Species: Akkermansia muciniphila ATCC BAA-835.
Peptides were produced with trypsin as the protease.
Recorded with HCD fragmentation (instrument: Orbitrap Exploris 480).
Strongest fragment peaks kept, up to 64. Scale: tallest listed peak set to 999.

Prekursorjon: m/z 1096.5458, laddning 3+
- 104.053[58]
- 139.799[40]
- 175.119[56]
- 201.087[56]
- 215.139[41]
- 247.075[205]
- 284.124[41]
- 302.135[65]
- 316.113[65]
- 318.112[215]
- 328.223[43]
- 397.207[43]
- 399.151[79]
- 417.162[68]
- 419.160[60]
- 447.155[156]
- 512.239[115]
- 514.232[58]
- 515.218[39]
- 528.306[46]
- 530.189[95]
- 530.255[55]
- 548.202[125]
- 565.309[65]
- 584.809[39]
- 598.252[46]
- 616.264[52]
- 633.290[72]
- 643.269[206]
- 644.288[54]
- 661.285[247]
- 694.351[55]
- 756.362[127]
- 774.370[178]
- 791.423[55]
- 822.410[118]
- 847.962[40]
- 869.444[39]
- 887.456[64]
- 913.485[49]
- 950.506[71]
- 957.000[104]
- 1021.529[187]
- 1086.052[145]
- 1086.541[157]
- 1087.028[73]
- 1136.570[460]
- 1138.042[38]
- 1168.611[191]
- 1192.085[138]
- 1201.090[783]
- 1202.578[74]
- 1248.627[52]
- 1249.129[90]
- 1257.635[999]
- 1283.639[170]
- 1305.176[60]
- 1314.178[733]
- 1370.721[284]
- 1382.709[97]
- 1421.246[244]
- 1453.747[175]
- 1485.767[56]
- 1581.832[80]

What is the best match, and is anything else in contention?
MDAETLLLETEESMLKAVDFAKQEFSGVR
Est. probability: 99%
Also possible: nothing close

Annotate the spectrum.
104.053 imm(M); 175.119 y1; 201.087 internal-AE; 215.139 internal-TL; 247.075 b2; 284.124 internal-AET-H2O; 302.135 internal-AET; 316.113 internal-DAE; 318.112 b3; 328.223 internal-TLL; 417.162 internal-DAET; 419.160 a4; 447.155 b4; 530.189 b5-H2O; 548.202 b5; 565.309 y5; 584.809 y10^2; 633.290 a6; 661.285 b6; 694.351 y6; 756.362 b7-H2O; 774.370 b7; 791.423 y14^2; 822.410 y7; 847.962 y15^2; 869.444 b8-H2O; 887.456 b8; 913.485 y16^2; 950.506 y8; 957.000 y17^2; 1086.052 y19^2; 1136.570 y20^2; 1168.611 y10; 1192.085 y21-H2O^2; 1201.090 y21^2; 1248.627 y22-H2O^2; 1249.129 y22-NH3^2; 1257.635 y22^2; 1283.639 y11; 1305.176 y23-H2O^2; 1314.178 y23^2; 1370.721 y24^2; 1382.709 y12; 1421.246 y25^2; 1453.747 y13; 1485.767 y26^2; 1581.832 y14

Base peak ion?
For m/z 1257.635, the assignment is y22^2: the last 22 residues (LETEESMLKAVDFAKQEFSGVR), charge 2+.

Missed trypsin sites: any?
The enzyme failed to cut after K16 and K22, giving a count of 2.